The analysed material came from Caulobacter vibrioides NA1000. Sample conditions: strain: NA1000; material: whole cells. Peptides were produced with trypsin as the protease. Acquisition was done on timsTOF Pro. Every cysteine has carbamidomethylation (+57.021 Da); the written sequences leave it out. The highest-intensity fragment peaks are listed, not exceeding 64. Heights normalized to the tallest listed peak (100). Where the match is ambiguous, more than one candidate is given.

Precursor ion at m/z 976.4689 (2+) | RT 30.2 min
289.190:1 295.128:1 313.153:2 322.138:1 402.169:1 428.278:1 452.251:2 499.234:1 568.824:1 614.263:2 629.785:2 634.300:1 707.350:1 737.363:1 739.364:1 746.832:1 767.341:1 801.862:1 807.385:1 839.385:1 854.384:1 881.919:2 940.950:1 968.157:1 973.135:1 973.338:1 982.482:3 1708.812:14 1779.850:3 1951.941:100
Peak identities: 289.190 (y3 +AAK) | 452.251 (y4 +Y) | 739.364 (y7 +SEA) | 854.384 (y8 +D) | 982.482 (y9 +K) | 1708.812 (y15) | 1779.850 (y16 +A) | 940.950 (y17++ +T) | 881.919 (y16-NH3++) | 1951.941 (parent)
Leading candidate: ATAPNTWDLKDSEAYAAK (90%)
Molecular formula: C86H130N22O30; Precursor mass error: -4.6 ppm; Intensity explained: 84%; From protein: Lipoprotein (CCNA_01445, A0A0H3C6J5); Protein positions: 89-106; Organism: Caulobacter vibrioides; Precursor neutral mass: 1950.923 Da; Residues the ladder does not order: P4-L9, S12-A14, A16-K18